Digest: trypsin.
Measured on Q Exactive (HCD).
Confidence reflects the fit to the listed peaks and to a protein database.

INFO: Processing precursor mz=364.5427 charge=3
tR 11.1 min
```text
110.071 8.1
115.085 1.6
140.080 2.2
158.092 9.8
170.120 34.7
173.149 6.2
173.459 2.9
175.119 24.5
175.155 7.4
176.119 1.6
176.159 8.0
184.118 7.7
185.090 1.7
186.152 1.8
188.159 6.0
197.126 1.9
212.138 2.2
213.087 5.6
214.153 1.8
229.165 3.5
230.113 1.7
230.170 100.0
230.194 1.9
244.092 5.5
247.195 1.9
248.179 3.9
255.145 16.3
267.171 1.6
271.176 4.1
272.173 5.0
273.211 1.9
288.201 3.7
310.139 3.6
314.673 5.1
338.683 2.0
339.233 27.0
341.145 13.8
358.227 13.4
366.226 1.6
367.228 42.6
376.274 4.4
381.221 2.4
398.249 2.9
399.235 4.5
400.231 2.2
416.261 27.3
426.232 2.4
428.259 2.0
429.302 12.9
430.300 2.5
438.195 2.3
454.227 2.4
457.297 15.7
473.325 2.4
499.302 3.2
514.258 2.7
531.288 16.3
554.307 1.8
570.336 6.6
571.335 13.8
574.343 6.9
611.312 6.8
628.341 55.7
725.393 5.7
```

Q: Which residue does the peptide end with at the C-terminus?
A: R, that is, arginine.

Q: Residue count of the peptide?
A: Peptide length = 7 residues.

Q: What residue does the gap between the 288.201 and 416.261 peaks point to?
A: The gap comes to 128.060. The residue that fits is glutamine (Q), residue mass 128.059.

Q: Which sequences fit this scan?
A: (+229.16)-HPPDQIR (prob. 0.99)

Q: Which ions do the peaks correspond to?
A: [(175.119, "y1"), (288.201, "y2"), (416.261, "y3"), (531.288, "y4"), (628.341, "y5"), (314.673, "y5++"), (725.393, "y6"), (367.228, "b1"), (184.118, "b1++"), (338.683, "b4++"), (158.092, "y1-NH3"), (271.176, "y2-NH3"), (398.249, "y3-H2O"), (399.235, "y3-NH3"), (514.258, "y4-NH3"), (611.312, "y5-NH3"), (339.233, "a1"), (185.090, "int. PD-CO"), (213.087, "int. PD"), (244.092, "int. DQ"), (310.139, "int. PPD"), (341.145, "int. PDQ"), (438.195, "int. PPDQ"), (454.227, "int. PDQI"), (110.071, "imm. H"), (230.170, "intact tag")]

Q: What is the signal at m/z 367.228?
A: m/z 367.228 represents b1, namely the first residue (H), charge 1+.